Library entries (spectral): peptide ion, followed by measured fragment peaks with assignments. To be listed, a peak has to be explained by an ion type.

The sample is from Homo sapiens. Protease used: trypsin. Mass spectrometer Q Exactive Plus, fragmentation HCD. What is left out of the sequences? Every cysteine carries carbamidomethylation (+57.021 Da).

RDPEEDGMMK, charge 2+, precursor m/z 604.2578
BEGIN PEAKS
102.055 Th, 0.087 <E immonium>
104.053 Th, 0.750 <M immonium>
112.087 Th, 0.064 <R-NH3 immonium>
129.102 Th, 1.000 <y1-H2O>
130.086 Th, 0.581 <y1-NH3>
147.113 Th, 0.862 <y1>
185.092 Th, 0.136 <internal DP-CO>
213.087 Th, 0.118 <internal DP>
255.108 Th, 0.105 <b2-NH3>
259.093 Th, 0.053 <internal EE>
260.143 Th, 0.094 <y2-H2O>
272.135 Th, 0.684 <b2>
278.153 Th, 0.541 <y2>
371.653 Th, 0.046 <b6^2>
409.194 Th, 0.052 <y3>
466.215 Th, 0.355 <y4>
498.229 Th, 0.142 <b4>
581.242 Th, 0.087 <y5>
595.255 Th, 0.044 <precursor-H2O^2>
599.278 Th, 0.047 <a5>
627.274 Th, 0.158 <b5>
710.281 Th, 0.064 <y6>
725.275 Th, 0.071 <b6-NH3>
742.300 Th, 0.539 <b6>
799.321 Th, 0.768 <b7>
902.366 Th, 0.544 <a8>
913.335 Th, 0.070 <b8-NH3>
930.361 Th, 0.823 <b8>
936.379 Th, 0.198 <y8>
1033.407 Th, 0.402 <a9>
1061.399 Th, 0.262 <b9>
END PEAKS
Assignment confidence: near certain, 99%

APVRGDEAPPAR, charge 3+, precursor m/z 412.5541
BEGIN PEAKS
102.055 Th, 0.340 <E immonium>
112.087 Th, 0.128 <R-NH3 immonium>
141.102 Th, 0.832 <a2>
158.092 Th, 0.114 <y1-NH3>
169.097 Th, 0.529 <b2>
175.119 Th, 1.000 <y1>
220.634 Th, 0.443 <y4^2>
241.148 Th, 0.117 <b5^2>
325.198 Th, 0.105 <y3-H2O>
343.208 Th, 0.723 <y3>
363.180 Th, 0.202 <b7^2>
423.234 Th, 0.123 <y4-NH3>
440.261 Th, 0.864 <y4>
511.301 Th, 0.099 <y5>
525.279 Th, 0.152 <y10-H2O^2>
534.283 Th, 0.206 <y10^2>
582.809 Th, 0.324 <y11^2>
596.314 Th, 0.187 <b6>
654.320 Th, 0.225 <internal PVRGDE>
697.363 Th, 0.129 <a7>
708.327 Th, 0.077 <b7-NH3>
725.357 Th, 0.546 <b7>
768.400 Th, 0.185 <a8>
796.394 Th, 0.180 <b8>
END PEAKS
Assignment confidence: near certain, 99%

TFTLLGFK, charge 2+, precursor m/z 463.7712
BEGIN PEAKS
120.081 Th, 0.579 <F immonium>
129.102 Th, 0.175 <y1-H2O>
130.086 Th, 0.085 <y1-NH3>
147.113 Th, 0.185 <y1>
187.144 Th, 0.116 <internal TL-CO>
197.129 Th, 0.075 <internal TL-H2O>
215.139 Th, 0.070 <internal TL>
221.128 Th, 1.000 <a2>
249.123 Th, 0.140 <b2>
294.181 Th, 0.127 <y2>
351.203 Th, 0.254 <y3>
577.372 Th, 0.099 <y5>
678.418 Th, 0.354 <y6>
825.480 Th, 0.048 <y7>
END PEAKS
Assignment confidence: near certain, 99%

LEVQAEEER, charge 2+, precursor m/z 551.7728
BEGIN PEAKS
101.071 Th, 0.065 <Q immonium>
102.055 Th, 0.100 <E immonium>
112.087 Th, 0.020 <R-NH3 immonium>
158.092 Th, 0.034 <y1-NH3>
175.119 Th, 0.246 <y1>
183.076 Th, 0.020 <internal AE-H2O>
200.103 Th, 0.022 <internal QA>
200.139 Th, 0.016 <internal VQ-CO>
201.087 Th, 0.024 <internal AE>
215.139 Th, 0.836 <a2>
228.134 Th, 0.180 <internal VQ>
241.082 Th, 0.036 <internal EE-H2O>
243.134 Th, 1.000 <b2>
259.093 Th, 0.032 <internal EE>
281.630 Th, 0.013 <y4^2>
286.149 Th, 0.012 <y2-H2O>
287.134 Th, 0.027 <y2-NH3>
299.171 Th, 0.028 <internal VQA>
304.161 Th, 0.266 <y2>
311.134 Th, 0.013 <internal QAE-H2O>
329.144 Th, 0.020 <internal QAE>
339.166 Th, 0.052 <internal EVQ-H2O>
342.203 Th, 0.058 <b3>
357.175 Th, 0.014 <internal EVQ>
372.169 Th, 0.097 <y6-H2O^2>
415.196 Th, 0.022 <y3-H2O>
416.177 Th, 0.020 <y3-NH3>
428.210 Th, 0.012 <internal EVQA>
433.204 Th, 0.193 <y3>
544.237 Th, 0.035 <y4-H2O>
545.225 Th, 0.013 <y4-NH3>
562.246 Th, 0.217 <y4>
615.275 Th, 0.011 <y5-H2O>
616.258 Th, 0.023 <y5-NH3>
633.283 Th, 0.816 <y5>
743.331 Th, 0.166 <y6-H2O>
744.317 Th, 0.316 <y6-NH3>
761.342 Th, 0.570 <y6>
843.379 Th, 0.019 <y7-NH3>
860.410 Th, 0.878 <y7>
971.440 Th, 0.080 <y8-H2O>
989.452 Th, 0.202 <y8>
END PEAKS
Assignment confidence: near certain, 99%

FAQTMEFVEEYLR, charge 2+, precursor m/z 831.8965
BEGIN PEAKS
101.071 Th, 0.529 <Q immonium>
102.055 Th, 0.091 <E immonium>
104.053 Th, 0.059 <M immonium>
120.081 Th, 1.000 <F immonium>
136.076 Th, 0.464 <Y immonium>
158.092 Th, 0.076 <y1-NH3>
175.119 Th, 0.516 <y1>
191.118 Th, 0.343 <a2>
200.102 Th, 0.059 <internal AQ>
212.103 Th, 0.239 <internal QT-H2O>
219.113 Th, 0.325 <b2>
230.113 Th, 0.179 <internal QT>
233.095 Th, 0.062 <internal TM>
261.092 Th, 0.064 <internal ME>
271.177 Th, 0.064 <y2-NH3>
277.116 Th, 0.062 <internal EF>
288.203 Th, 0.148 <y2>
293.116 Th, 0.058 <internal EY>
301.150 Th, 0.081 <internal AQT>
347.171 Th, 0.220 <b3>
430.207 Th, 0.130 <b4-H2O>
448.215 Th, 0.135 <b4>
451.269 Th, 0.244 <y3>
580.307 Th, 0.224 <y4>
709.348 Th, 0.322 <y5>
713.839 Th, 0.092 <y11-H2O^2>
714.325 Th, 0.081 <y11-NH3^2>
808.419 Th, 0.403 <y6>
955.489 Th, 0.681 <y7>
1066.510 Th, 0.089 <y8-H2O>
1084.529 Th, 0.569 <y8>
1215.575 Th, 0.480 <y9>
1316.621 Th, 0.496 <y10>
END PEAKS
Assignment confidence: near certain, 99%